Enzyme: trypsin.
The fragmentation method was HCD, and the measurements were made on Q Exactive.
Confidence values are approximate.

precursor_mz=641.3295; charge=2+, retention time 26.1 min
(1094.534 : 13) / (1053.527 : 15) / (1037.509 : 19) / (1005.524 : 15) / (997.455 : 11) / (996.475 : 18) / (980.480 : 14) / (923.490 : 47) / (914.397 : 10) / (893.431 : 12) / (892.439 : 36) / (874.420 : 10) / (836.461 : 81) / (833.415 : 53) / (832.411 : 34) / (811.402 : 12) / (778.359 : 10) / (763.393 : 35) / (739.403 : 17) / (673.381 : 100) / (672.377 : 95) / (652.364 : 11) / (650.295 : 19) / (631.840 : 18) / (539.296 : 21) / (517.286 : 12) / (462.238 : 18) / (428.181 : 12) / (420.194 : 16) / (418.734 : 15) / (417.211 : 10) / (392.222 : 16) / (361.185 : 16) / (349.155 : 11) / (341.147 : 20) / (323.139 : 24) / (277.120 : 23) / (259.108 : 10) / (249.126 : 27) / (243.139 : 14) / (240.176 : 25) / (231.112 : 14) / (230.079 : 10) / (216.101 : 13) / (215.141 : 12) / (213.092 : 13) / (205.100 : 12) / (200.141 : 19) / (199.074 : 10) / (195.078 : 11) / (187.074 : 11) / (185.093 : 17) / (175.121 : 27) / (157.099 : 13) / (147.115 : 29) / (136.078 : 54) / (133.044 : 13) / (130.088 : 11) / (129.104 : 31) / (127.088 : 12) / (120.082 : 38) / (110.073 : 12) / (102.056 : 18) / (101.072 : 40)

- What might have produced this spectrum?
  ETQSPSLFGSTK [0.99]

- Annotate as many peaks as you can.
  836.461 -> y8+ | 923.490 -> y9+ | 101.072 -> imm(Q) | 120.082 -> imm(F) | 129.104 -> y1-H2O+ | 147.115 -> y1+ | 539.296 -> y5+ | 341.147 -> b3-H2O+ | 102.056 -> a1+ | 739.403 -> y7+ | 392.222 -> y4+ | 418.734 -> y8++ | 213.092 -> b2-H2O+ | 428.181 -> b4-H2O+ | 130.088 -> y1-NH3+ | 652.364 -> y6+

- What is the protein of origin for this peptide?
  Nuclear pore complex protein Nup50 (NUP50, Q9UKX7), residues 218 to 229.

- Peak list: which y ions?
  y1, y4, y5, y6, y7, y8 and y9.

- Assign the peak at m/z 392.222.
  m/z 392.222 corresponds to y4+, i.e. the last 4 residues (GSTK), charge 1+.

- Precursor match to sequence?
  Error +15.3 ppm vs. calculated m/z 641.3197.